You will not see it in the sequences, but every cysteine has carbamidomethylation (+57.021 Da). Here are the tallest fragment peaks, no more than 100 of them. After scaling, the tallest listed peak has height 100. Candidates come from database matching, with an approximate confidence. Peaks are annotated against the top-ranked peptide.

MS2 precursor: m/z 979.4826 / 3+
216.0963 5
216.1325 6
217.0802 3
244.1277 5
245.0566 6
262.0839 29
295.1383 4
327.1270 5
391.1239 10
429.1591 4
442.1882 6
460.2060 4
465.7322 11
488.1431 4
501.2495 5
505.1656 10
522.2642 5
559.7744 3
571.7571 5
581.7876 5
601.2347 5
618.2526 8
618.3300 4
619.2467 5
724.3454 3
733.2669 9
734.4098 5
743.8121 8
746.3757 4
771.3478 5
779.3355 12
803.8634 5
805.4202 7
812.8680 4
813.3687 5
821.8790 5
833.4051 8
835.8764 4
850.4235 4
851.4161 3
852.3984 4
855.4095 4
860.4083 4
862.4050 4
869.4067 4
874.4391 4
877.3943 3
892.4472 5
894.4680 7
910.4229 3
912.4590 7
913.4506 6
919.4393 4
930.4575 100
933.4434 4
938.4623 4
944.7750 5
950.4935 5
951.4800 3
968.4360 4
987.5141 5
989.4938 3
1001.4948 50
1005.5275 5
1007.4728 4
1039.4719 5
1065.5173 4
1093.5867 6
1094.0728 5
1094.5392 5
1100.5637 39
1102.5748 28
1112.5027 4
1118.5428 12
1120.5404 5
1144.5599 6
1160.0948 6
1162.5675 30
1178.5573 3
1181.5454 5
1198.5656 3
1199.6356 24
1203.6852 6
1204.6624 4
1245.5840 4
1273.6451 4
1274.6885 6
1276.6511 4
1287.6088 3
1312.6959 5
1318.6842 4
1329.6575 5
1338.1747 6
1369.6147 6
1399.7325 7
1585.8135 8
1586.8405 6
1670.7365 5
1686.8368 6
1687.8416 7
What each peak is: 216.0963 = internal SQ, 217.0802 = internal ES, 245.0566 = b_2-NH3, 262.0839 = b_2, 327.1270 = b_3-CH4SO, 391.1239 = b_3, 465.7322 = y_8^2, 488.1431 = b_4-NH3, 501.2495 = y_9^2, 505.1656 = b_4, 601.2347 = b_5-NH3, 618.2526 = b_5, 618.3300 = y_5, 733.2669 = b_6, 746.3757 = y_6, 803.8634 = b_15-H2O^2, 812.8680 = b_15^2, 813.3687 = b_15^2 iso1, 833.4051 = y_7, 860.4083 = b_16-H2O^2, 869.4067 = b_16^2, 892.4472 = y_25^3, 910.4229 = b_17-NH3^2, 912.4590 = y_17^2, 913.4506 = y_8-NH3, 930.4575 = y_8, 1001.4948 = y_9, 1093.5867 = y_21-H2O^2, 1094.0728 = y_21-NH3^2, 1100.5637 = y_10, 1102.5748 = y_21^2, 1160.0948 = y_22^2, 1199.6356 = y_11, 1273.6451 = y_24^2, 1312.6959 = y_12, 1329.6575 = y_25-NH3^2, 1338.1747 = y_25^2, 1399.7325 = y_13, 1585.8135 = y_15, 1686.8368 = y_16, 1687.8416 = y_16 iso1
Putative peptide: NM(+15.99)ENLDPLGIHTGESIVVAPSQTLNDR
Confidence: 0.99
Elemental formula: C123H202N36O45S
Theoretical neutral mass: 2935.4345 Da
Precursor error: -2.9 ppm
Explained intensity: 61%
Backbone bonds with an ion: 17 of 26
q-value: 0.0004
Measured neutral mass: 2935.426 Da
Peptide ends: one end was not made by the enzyme
Residues whose order the peaks leave open: N1-M2, P7-I10, G13-E14, T23-R27

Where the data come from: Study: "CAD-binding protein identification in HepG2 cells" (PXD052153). The sample was sourced from Homo sapiens. Experimental condition: strain: HepG2; material: cell lysate; genotype: stable expression of FLAG-tagged CAD; treatment: pull-down with bait FLAG-CAD; extract: anti-FLAG M2 affinity purification, on-bead tryptic digest. Digestion: trypsin. Peptides were fragmented with HCD and the spectra were recorded on Q Exactive.